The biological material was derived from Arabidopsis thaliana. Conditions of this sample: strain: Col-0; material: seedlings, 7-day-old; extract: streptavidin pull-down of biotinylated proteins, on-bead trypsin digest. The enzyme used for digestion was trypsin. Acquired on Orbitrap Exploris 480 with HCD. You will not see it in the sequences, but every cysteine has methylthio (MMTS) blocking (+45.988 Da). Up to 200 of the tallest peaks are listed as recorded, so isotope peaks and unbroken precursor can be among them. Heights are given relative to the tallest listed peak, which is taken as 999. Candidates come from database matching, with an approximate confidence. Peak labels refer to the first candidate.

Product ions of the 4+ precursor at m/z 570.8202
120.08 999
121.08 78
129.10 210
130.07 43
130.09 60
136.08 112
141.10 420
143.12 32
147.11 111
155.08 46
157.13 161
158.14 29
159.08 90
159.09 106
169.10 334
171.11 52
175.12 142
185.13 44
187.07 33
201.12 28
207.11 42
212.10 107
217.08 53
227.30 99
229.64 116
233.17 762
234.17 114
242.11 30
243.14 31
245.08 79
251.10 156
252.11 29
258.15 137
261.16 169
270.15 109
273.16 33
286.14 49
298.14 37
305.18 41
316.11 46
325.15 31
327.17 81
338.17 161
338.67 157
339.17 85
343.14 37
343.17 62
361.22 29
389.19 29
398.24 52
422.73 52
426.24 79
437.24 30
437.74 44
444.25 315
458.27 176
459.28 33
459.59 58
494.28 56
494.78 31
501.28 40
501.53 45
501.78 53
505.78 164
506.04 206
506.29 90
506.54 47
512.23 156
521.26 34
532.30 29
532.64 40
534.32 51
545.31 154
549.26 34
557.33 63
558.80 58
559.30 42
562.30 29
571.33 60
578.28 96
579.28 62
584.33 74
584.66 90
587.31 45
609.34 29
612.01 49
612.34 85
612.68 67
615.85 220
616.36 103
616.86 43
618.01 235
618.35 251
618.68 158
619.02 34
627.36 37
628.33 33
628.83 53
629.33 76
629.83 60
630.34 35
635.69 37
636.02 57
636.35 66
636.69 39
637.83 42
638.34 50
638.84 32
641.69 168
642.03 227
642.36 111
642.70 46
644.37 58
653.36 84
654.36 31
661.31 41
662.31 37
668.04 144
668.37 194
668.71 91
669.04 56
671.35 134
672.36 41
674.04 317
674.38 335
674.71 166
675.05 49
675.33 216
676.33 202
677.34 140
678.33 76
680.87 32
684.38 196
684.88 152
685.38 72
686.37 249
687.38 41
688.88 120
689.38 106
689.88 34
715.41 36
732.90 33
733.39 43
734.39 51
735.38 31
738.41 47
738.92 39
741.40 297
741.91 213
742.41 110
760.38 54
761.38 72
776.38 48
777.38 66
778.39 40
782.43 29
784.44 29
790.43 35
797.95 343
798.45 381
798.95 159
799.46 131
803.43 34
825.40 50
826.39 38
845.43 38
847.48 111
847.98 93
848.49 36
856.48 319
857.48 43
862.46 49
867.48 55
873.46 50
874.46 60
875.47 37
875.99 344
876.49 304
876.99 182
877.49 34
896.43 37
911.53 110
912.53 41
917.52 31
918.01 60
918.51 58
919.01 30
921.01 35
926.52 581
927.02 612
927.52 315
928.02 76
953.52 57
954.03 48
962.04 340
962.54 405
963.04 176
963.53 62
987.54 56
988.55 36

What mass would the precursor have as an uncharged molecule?
2279.252 Da, which is the difference m/z − 1.00728 multiplied by 4.

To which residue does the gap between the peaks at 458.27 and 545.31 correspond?
Subtraction gives 87.04, which matches the residue mass of serine (S) (87.03).

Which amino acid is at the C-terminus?
R (arginine).

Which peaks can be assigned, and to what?
175.12 [y1], 361.22 [y3], 458.27 [y4], 229.64 [y4++], 545.31 [y5], 273.16 [y5++], 644.37 [y6], 715.41 [y7], 911.53 [y9], 534.32 [y10++], 615.85 [y11++], 684.38 [y12++], 741.40 [y13++], 797.95 [y14++], 532.30 [y14+++], 847.48 [y15++], 875.99 [y16++], 584.33 [y16+++], 926.52 [y17++], 618.01 [y17+++], 962.04 [y18++], 641.69 [y18+++], 674.04 [y19+++], 505.78 [y19++++], 261.16 [b2], 732.90 [y13-NH3++], 867.48 [y16-NH3++], 917.52 [y17-H2O++], 918.01 [y17-NH3++], 953.52 [y18-NH3++], 668.37 [b7-H2O], 233.17 [a2], 141.10 [int(PA-CO)], 143.12 [int(VA-CO)], 159.08 [int(TG)], 169.10 [int(PA)], 171.11 [int(VA)], 252.11 [int(NH)], 258.15 [int(TGV)], 270.15 [int(PAT)], 327.17 [int(PATG)], 426.24 [int(PATGV)], 120.08 [immonium F], 136.08 [immonium Y], 121.08 [immonium F isotope], 234.17 [a2 isotope], 459.28 [y4 isotope], 506.04 [y19++++ isotope], 506.29 [y19++++ 2nd isotope], 506.54 [y19++++ 3rd isotope], 532.64 [y14+++ isotope], 584.66 [y16+++ isotope], 616.36 [y11++ isotope], 616.86 [y11++ 2nd isotope], 618.35 [y17+++ isotope], 618.68 [y17+++ 2nd isotope], 619.02 [y17+++ 3rd isotope], 642.03 [y18+++ isotope], 642.36 [y18+++ 2nd isotope], 642.70 [y18+++ 3rd isotope], 674.38 [y19+++ isotope], 674.71 [y19+++ 2nd isotope], 675.05 [y19+++ 3rd isotope], 684.88 [y12++ isotope], 685.38 [y12++ 2nd isotope], 733.39 [y13-NH3++ isotope], 741.91 [y13++ isotope], 742.41 [y13++ 2nd isotope], 798.45 [y14++ isotope], 798.95 [y14++ 2nd isotope], 799.46 [y14++ 3rd isotope], 847.98 [y15++ isotope], 848.49 [y15++ 2nd isotope], 876.49 [y16++ isotope], 876.99 [y16++ 2nd isotope], 877.49 [y16++ 3rd isotope], 912.53 [y9 isotope], 918.51 [y17-NH3++ isotope], 919.01 [y17-NH3++ 2nd isotope], 927.02 [y17++ isotope], 927.52 [y17++ 2nd isotope], 928.02 [y17++ 3rd isotope], 954.03 [y18-NH3++ isotope], 962.54 [y18++ isotope], 963.04 [y18++ 2nd isotope], 963.53 [y18++ 3rd isotope]

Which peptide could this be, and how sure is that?
FLPATGVLNHYRPVAVSPSVR
P(correct): 99%